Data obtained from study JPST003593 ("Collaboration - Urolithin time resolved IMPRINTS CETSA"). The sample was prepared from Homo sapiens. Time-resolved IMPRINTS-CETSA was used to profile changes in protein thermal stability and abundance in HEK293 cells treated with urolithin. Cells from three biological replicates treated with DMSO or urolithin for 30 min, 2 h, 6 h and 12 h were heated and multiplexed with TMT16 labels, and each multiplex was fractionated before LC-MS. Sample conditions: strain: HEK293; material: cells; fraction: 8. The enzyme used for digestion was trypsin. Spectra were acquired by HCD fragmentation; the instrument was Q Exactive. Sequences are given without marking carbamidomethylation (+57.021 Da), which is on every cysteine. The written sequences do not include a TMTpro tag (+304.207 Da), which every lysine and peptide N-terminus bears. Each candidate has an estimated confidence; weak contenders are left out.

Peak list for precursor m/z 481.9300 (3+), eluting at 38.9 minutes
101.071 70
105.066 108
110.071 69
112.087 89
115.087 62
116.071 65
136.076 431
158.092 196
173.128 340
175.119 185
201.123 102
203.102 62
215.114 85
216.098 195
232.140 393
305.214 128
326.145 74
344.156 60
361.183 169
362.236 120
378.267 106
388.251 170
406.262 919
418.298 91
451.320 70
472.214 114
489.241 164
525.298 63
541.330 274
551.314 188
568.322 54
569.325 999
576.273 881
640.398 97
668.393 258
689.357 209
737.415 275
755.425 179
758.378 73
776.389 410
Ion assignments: y1 +R 175.119, y2 +G 232.140, y3 +E 361.183, y4 +Q 489.241, y5 +S 576.273, y6 +L 689.357, y7 +S 776.389, b1 +T 406.262, b2 +Y 569.325, b3 +V 668.393, b4 +S 755.425, y1-NH3 158.092, y2-NH3 215.114, y3-NH3 344.156, y4-NH3 472.214, y7-H2O 758.378, b2-H2O 551.314, b4-H2O 737.415, a1 378.267, a2 541.330, a3 640.398, internal SL-CO 173.128, internal SL 201.123, internal SQ 216.098, imm(Q) 101.071, imm(R-NH3) 112.087, imm(Y) 136.076, whole tag 305.214
Top candidate: TYVSLSQEGR (0.99)
Mods: only the fixed ones | Molecular formula: C56[13C]7H103N15[15N]2O21 | Error: -0.6 ppm | Cleavages seen: 9 of 9 | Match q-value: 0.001 | Protein: Cytosolic acyl coenzyme A thioester hydrolase (ACOT7, O00154) | Position in protein: 331-340 | Cleavage: one end was not made by the enzyme | Order taken from the database: none